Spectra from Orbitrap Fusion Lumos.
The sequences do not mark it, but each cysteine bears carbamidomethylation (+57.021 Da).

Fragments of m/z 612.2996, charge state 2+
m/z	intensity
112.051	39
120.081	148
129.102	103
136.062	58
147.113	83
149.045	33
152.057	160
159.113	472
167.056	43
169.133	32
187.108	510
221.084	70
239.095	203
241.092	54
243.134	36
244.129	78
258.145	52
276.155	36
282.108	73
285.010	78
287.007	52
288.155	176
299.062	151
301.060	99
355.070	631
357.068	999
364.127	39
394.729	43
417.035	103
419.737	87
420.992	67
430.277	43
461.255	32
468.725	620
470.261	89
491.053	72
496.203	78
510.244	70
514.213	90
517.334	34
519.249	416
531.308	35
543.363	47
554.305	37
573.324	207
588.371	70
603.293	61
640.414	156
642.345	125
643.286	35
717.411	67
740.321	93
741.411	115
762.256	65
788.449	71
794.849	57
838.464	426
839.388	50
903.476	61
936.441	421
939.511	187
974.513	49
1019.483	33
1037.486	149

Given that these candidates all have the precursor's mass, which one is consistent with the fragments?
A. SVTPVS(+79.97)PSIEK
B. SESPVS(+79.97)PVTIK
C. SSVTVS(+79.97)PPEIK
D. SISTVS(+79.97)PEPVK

Option A.

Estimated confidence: 99%
Marked peaks: y1-18 at 129.10, y1 at 147.11, a2 at 159.11, b2 at 187.11, int. IE at 243.13, y2-18 at 258.15, y2 at 276.16, b3 at 288.16, int. PVS(+79.97) at 364.13, y8-98(2+) at 419.74, y8(2+) at 468.73, y9-98(2+) at 470.26, y9-18(2+) at 510.24, y9(2+) at 519.25, y5 at 573.32, p-18(2+) at 603.29, y6-98 at 642.35, y6 at 740.32, y7-98 at 741.41, y8-98 at 838.46, y7 at 839.39, y8 at 936.44, y9-98 at 939.51, y9-18 at 1019.48, y9 at 1037.49